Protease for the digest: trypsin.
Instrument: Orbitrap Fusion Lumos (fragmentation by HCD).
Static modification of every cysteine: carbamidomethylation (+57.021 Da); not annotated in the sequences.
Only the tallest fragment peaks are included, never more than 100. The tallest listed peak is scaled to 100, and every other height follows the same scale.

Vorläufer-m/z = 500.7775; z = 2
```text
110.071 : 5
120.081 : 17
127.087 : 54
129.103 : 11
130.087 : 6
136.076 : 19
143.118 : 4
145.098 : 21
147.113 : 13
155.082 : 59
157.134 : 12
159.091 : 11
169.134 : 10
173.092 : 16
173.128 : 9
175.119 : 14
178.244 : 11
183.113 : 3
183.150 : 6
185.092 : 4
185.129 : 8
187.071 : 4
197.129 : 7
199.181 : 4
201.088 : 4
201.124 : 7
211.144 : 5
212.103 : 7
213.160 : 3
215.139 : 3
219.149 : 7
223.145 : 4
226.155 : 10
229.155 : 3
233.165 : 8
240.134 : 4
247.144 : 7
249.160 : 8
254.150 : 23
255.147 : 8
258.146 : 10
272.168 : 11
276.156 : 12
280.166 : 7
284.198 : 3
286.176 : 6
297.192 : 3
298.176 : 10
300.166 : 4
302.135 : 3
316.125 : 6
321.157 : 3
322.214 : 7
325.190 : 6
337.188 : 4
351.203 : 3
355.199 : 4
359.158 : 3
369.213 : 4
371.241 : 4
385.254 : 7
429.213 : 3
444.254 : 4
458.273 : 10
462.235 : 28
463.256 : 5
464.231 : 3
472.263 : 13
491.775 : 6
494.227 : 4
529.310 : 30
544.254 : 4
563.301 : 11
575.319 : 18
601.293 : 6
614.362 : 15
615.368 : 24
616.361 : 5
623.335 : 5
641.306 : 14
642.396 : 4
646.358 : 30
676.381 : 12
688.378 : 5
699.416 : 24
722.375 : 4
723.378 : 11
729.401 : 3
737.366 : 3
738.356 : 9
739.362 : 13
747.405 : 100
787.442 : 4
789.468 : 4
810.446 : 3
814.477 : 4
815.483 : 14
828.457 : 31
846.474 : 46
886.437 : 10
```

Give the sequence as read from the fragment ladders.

For the precursor at m/z 500.7775 in charge state 2+, the neutral mass is 999.540 Da.

y series, read from the C-terminus, beginning at water plus a proton (19.018):
y1 147.113: +128.095 = K
y2 276.156: +129.043 = E
y3 462.235: +186.079 = W
y4 575.319: +113.084 = L/I
y5 646.358: +71.039 = A
y6 747.405: +101.047 = T
y7 846.474: +99.069 = V
Intact peptide (MH+) less the final y ion: 154.07 = tentatively G + P, order unknown

For the b series, read from the N-terminus and start from a proton (1.007):
b2 155.082: +154.075 = tentatively G + P, order unknown
b3 254.150: +99.068 = V
b4 355.199: +101.049 = T

That gives {154.075}VTALWEK; these steps do not settle the rest. Leu and Ile weigh the same, so both are written L.

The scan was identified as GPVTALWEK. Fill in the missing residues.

The gap of 154.075 is GP, calculated 154.074.
The whole peptide comes to 999.539 Da, against 999.540 measured.

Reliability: 99%
Fragment ions: 147.113 -> y1, 276.156 -> y2, 462.235 -> y3, 575.319 -> y4, 646.358 -> y5, 747.405 -> y6, 846.474 -> y7, 472.263 -> y8²⁺, 155.082 -> b2, 254.150 -> b3, 355.199 -> b4, 129.103 -> y1-H2O, 130.087 -> y1-NH3, 258.146 -> y2-H2O, 729.401 -> y6-H2O, 828.457 -> y7-H2O, 337.188 -> b4-H2O, 127.087 -> a2, 226.155 -> a3, 491.775 -> precursor-H2O²⁺, 145.098 -> internal-TA-CO, 157.134 -> internal-AL-CO, 169.134 -> internal-PV-CO, 173.092 -> internal-TA, 173.128 -> internal-VT-CO, 183.113 -> internal-VT-H2O, 185.129 -> internal-AL, 197.129 -> internal-PV, 201.124 -> internal-VT, 280.166 -> internal-PVT-H2O, 286.176 -> internal-TAL, 298.176 -> internal-PVT, 369.213 -> internal-PVTA, 429.213 -> internal-LWE, 159.091 -> immonium W